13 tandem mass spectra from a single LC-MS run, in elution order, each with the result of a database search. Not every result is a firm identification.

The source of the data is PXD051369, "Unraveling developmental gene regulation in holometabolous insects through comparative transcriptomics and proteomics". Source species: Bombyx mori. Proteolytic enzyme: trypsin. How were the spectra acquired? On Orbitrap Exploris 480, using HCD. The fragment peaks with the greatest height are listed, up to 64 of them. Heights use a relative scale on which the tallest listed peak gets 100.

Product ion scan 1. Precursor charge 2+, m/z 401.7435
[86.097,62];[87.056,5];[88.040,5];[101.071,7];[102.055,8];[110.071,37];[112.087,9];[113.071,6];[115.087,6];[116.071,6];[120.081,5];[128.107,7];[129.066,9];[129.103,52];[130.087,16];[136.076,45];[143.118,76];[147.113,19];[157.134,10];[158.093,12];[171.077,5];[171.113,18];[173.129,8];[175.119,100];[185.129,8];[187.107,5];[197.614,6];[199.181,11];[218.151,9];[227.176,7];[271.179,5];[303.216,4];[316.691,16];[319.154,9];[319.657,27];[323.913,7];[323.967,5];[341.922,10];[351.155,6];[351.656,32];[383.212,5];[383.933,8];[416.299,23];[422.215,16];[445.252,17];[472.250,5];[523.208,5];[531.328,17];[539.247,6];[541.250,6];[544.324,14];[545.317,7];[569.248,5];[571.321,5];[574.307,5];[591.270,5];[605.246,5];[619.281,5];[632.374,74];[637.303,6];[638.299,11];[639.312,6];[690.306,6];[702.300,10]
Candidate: AVTDLKR, more likely than not
What each peak is: y1 (175.119) | y2 (303.216) | y3 (416.299) | y4 (531.328) | y5 (632.374) | y5++ (316.691) | b2 (171.113) | y1-NH3 (158.093) | a2 (143.118) | Imm-L/I (86.097) | Imm-D (88.040) | Imm-R-NH3 (112.087)

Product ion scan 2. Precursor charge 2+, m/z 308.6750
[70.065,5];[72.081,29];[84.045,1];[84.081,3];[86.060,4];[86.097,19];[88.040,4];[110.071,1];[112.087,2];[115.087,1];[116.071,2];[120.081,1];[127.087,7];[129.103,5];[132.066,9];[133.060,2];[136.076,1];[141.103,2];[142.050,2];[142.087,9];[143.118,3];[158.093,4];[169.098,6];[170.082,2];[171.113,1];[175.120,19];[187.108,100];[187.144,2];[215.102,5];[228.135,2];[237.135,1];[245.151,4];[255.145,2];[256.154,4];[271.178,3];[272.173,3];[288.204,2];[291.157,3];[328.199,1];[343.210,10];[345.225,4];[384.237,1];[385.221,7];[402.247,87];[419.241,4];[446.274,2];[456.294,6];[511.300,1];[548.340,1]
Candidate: unidentified

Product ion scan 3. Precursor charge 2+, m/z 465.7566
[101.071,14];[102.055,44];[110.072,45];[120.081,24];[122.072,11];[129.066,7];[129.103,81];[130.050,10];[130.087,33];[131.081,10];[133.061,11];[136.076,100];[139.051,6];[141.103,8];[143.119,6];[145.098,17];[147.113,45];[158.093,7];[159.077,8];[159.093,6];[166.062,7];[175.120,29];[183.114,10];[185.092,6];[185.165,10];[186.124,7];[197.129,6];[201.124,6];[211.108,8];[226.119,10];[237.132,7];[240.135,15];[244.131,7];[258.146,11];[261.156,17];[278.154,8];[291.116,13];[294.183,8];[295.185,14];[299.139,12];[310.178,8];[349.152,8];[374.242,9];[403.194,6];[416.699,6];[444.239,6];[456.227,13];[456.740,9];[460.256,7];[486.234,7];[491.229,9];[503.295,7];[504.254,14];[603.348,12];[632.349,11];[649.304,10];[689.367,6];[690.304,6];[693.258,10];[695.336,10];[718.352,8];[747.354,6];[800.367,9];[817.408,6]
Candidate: not identified

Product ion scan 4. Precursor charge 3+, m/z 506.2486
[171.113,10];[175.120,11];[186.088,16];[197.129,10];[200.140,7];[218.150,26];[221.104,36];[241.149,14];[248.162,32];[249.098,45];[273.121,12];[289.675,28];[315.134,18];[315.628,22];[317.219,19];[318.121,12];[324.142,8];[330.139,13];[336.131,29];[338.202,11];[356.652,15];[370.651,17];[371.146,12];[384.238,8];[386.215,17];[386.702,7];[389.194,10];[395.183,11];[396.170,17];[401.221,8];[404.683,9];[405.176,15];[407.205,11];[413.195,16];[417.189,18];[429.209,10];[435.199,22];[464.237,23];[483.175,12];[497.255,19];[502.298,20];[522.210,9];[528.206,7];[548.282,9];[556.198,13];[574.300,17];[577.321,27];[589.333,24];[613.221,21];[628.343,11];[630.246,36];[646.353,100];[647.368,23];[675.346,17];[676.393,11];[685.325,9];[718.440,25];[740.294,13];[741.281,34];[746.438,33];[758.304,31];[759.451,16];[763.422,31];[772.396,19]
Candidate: unassigned

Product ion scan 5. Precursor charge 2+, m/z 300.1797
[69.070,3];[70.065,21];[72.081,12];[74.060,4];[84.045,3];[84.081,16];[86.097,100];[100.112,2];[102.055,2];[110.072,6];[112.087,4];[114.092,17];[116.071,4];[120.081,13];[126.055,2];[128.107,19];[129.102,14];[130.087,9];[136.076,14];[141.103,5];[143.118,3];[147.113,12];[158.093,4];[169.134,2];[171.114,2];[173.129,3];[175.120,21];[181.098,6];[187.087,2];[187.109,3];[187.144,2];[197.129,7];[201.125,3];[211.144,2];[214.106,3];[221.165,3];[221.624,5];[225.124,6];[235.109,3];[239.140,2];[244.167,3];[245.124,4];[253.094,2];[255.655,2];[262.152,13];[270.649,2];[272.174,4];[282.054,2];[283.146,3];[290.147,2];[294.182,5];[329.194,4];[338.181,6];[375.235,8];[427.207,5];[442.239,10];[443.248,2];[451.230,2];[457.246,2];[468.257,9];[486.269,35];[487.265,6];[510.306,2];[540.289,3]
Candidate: unassigned

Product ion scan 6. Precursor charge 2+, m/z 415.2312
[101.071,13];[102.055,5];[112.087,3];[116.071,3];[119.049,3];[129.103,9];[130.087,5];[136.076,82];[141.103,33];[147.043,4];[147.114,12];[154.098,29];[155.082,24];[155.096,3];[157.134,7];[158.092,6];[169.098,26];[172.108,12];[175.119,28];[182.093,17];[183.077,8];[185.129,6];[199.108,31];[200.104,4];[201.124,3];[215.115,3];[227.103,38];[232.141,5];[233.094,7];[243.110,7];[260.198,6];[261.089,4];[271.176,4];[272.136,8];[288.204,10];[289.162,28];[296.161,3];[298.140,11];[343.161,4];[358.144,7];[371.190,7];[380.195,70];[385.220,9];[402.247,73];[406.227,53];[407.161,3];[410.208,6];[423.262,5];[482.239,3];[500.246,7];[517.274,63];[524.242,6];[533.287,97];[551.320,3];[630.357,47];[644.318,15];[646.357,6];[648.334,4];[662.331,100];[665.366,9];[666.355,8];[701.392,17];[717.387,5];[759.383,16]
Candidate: QALDNLR, almost certain
What each peak is: y1 (175.119) | y2 (288.204) | y3 (402.247) | y4 (517.274) | y5 (630.357) | y6 (701.392) | b2 (200.104) | y1-NH3 (158.092) | y2-NH3 (271.176) | y3-NH3 (385.220) | y4-NH3 (500.246) | b2-H2O (182.093) | b2-NH3 (183.077) | b3-NH3 (296.161) | b4-H2O (410.208) | b5-H2O (524.242) | a1 (101.071) | a2 (172.108) | precursor-H2O++ (406.227) | internal LDN (343.161) | Imm-R-NH3 (112.087)

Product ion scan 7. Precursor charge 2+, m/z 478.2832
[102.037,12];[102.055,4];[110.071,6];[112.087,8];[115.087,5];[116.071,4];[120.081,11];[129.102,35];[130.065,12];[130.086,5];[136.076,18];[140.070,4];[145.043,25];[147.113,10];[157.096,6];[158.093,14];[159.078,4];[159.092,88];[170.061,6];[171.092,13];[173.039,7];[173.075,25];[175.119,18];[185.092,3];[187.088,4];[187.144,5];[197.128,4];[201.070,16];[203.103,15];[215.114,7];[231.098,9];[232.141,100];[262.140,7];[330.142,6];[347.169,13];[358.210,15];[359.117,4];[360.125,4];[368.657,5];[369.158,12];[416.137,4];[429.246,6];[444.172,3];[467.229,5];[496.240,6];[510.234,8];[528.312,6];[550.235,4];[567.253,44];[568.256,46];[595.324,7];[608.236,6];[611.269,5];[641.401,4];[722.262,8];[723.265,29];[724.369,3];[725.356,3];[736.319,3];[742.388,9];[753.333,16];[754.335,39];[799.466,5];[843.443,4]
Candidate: GVGTIVAPNK, highly likely
What each peak is: y1 (147.113) | y3 (358.210) | y4 (429.246) | y5 (528.312) | y6 (641.401) | y8 (799.466) | b2 (157.096) | y1-NH3 (130.086) | a2 (129.102)

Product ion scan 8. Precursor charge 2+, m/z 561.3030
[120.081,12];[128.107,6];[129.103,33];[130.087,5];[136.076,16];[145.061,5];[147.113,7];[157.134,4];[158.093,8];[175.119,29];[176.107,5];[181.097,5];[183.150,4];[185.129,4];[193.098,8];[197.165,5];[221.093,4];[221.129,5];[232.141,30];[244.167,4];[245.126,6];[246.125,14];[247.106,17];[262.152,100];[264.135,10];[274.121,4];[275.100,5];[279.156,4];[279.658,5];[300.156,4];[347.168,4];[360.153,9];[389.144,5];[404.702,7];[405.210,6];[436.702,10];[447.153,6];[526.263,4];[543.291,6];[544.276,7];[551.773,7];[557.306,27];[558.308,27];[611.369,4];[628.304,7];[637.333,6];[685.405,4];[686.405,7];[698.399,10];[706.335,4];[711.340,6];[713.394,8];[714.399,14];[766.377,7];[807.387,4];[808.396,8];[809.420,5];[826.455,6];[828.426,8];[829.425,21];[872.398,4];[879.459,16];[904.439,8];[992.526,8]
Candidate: [Gln->pyro-Glu]-QAIQSTVHVR, about even
What each peak is: y1 (175.119) | y5 (611.369) | y6 (698.399) | y7 (826.455) | y1-NH3 (158.093) | y7-NH3 (809.420) | y7-NH3++ (405.210)

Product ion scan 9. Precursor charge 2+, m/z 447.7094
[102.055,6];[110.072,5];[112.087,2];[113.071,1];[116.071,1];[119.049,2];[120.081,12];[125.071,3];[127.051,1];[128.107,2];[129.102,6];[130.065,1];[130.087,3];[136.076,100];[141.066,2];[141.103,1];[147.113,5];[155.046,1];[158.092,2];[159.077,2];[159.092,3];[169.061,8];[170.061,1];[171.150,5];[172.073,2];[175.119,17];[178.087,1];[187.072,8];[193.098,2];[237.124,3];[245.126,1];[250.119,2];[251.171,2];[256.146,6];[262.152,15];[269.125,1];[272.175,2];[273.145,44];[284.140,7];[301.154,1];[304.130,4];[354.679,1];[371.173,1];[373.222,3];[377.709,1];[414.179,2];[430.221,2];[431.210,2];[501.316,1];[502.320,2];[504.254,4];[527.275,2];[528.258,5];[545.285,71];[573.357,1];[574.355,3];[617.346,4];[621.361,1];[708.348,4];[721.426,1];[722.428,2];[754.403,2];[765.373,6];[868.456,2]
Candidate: EGYPWSR, highly likely
What each peak is: y1 (175.119) | y2 (262.152) | y4 (545.285) | y4++ (273.145) | y5 (708.348) | y5++ (354.679) | y6 (765.373) | b2 (187.072) | y1-NH3 (158.092) | y2-NH3 (245.126) | y3-H2O (430.221) | y3-NH3 (431.210) | y4-H2O (527.275) | y4-NH3 (528.258) | b2-H2O (169.061) | a1 (102.055) | a2 (159.077) | internal PW-CO (256.146) | internal PW (284.140) | internal PWS (371.173) | Imm-R-NH3 (112.087) | Imm-Y (136.076) | Imm-W (159.092)

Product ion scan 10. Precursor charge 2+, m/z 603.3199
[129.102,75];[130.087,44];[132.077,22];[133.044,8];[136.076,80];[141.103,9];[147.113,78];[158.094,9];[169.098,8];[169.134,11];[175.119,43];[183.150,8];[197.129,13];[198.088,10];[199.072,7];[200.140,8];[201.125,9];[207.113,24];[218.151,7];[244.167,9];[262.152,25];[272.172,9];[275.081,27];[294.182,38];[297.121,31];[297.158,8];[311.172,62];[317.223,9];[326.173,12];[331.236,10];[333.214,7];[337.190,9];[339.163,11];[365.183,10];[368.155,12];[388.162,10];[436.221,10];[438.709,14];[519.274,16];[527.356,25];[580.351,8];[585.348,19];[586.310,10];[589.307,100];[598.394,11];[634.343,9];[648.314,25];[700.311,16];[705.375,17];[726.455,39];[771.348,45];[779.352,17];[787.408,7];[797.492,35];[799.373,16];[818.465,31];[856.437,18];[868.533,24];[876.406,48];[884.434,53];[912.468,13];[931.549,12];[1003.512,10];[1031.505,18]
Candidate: NC[Carbamidomethyl]ILATAESVK, more likely than not
What each peak is: y1 (147.113) | y3 (333.214) | y6 (634.343) | y7 (705.375) | y8 (818.465) | y9 (931.549) | b2 (275.081) | b3 (388.162) | y1-H2O (129.102) | y1-NH3 (130.087) | Imm-C(cam) (133.044)

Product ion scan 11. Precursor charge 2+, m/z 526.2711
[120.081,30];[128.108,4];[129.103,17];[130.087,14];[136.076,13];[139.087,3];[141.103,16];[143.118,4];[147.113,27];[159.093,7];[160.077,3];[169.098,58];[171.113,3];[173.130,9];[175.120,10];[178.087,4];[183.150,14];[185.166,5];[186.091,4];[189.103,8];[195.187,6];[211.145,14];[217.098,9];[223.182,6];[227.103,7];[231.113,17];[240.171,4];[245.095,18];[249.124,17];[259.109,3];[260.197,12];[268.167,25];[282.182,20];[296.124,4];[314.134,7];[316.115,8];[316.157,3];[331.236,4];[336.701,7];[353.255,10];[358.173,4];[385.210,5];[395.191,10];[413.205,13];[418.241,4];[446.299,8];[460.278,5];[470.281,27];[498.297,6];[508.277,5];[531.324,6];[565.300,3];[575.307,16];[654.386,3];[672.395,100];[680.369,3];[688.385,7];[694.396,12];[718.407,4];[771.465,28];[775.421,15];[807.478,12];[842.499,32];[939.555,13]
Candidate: EFSLDEAIK, almost certain
What each peak is: y1 (147.113) | y2 (260.197) | y3 (331.236) | y4 (460.278) | y5 (575.307) | y6 (688.385) | y7 (775.421) | y1-H2O (129.103) | y1-NH3 (130.087) | b2-H2O (259.109) | a2 (249.124) | Imm-F (120.081)
Likely interfering peptide: LPAVPESVLK/2 at m/z 526.82, with b2 (211.145) | b3 (282.182) | y4 (446.299) | y6 (672.395) | y7 (771.465) | y8 (842.499) | y9 (939.555)

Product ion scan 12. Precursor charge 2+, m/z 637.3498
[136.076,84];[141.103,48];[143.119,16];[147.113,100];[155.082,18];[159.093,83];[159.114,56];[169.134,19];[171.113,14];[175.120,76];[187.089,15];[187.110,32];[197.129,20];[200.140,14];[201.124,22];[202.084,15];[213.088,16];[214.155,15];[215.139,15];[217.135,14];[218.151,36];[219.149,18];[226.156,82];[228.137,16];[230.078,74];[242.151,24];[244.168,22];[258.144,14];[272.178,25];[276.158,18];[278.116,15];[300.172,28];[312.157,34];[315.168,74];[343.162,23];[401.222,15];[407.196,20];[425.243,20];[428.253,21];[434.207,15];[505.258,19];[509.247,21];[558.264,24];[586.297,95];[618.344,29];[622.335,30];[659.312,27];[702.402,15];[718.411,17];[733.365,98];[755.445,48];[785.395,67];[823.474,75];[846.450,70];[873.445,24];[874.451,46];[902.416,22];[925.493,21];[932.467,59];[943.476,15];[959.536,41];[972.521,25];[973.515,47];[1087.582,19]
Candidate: [Gln->pyro-Glu]-QNPKPFFTLAK, about even
What each peak is: y1 (147.113) | y2 (218.151) | y7 (823.474) | b8 (943.476) | y2-H2O (200.140) | y2-NH3 (201.124) | b4-NH3 (434.207)

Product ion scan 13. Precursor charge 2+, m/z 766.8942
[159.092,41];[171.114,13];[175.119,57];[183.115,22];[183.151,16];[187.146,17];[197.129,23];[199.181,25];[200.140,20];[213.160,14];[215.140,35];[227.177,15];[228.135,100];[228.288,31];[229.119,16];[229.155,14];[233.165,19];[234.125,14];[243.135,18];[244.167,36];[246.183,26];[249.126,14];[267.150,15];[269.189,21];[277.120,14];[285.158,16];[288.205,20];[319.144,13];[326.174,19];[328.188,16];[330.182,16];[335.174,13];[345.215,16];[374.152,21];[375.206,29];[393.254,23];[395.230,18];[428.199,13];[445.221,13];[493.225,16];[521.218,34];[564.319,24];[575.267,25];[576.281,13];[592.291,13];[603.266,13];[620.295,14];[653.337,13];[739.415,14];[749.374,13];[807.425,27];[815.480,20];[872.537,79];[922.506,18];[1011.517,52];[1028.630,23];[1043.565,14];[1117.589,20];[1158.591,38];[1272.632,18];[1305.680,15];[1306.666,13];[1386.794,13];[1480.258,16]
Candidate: LNFFGFFSLDTPK, highly likely
What each peak is: y2 (244.167) | y3 (345.215) | y7 (807.425) | y9 (1011.517) | y10 (1158.591) | y11++ (653.337) | b2 (228.135) | b3 (375.206) | y3-NH3 (328.188) | a2 (200.140)